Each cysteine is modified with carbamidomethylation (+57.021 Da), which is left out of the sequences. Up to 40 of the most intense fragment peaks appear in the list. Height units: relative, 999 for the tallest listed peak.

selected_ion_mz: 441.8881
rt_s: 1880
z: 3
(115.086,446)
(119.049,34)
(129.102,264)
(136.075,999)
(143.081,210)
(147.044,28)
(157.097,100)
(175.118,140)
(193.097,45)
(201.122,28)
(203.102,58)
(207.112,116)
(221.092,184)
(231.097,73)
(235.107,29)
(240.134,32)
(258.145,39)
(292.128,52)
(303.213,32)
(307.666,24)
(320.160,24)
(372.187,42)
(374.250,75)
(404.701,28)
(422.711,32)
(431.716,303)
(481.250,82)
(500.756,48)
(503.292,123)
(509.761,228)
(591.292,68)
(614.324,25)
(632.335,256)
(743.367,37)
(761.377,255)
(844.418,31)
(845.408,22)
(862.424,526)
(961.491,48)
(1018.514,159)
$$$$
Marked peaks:
175.12  y(1)+ +R
303.21  y(2)+ +K
374.25  y(3)+ +A
503.29  y(4)+ +E
632.34  y(5)+ +E
761.38  y(6)+ +E
862.42  y(7)+ +T
431.72  y(7)++
961.49  y(8)+ +V
481.25  y(8)++
1018.51  y(9)+ +G
509.76  y(9)++
591.29  y(10)++ +Y
143.08  b(2)+ +AA
614.32  y(5)-H2O+
307.67  y(5)-H2O++
743.37  y(6)-H2O+
372.19  y(6)-H2O++
844.42  y(7)-H2O+
422.71  y(7)-H2O++
500.76  y(9)-H2O++
115.09  a(2)+
129.10  int GV-CO
157.10  int GV
193.10  int YG-CO
201.12  int VT
203.10  int TE-CO
207.11  int AY-CO
221.09  int YG
231.10  int TE
235.11  int AY
240.13  int GVT-H2O
258.15  int GVT
292.13  int AYG
320.16  int YGV
136.08  Y immonium
Rank 1: AAYGVTEEEAKR
Chance of being right: 0.99
Elemental formula: C56H90N16O21
Monoisotopic mass: 1322.6466 Da
Mass error: -3.1 ppm
Cleavages seen: 10 of 11

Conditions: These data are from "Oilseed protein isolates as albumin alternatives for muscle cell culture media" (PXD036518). The protein sample was treated with trypsin for digestion. Fragment spectra were generated by HCD and measured on Orbitrap Exploris 480.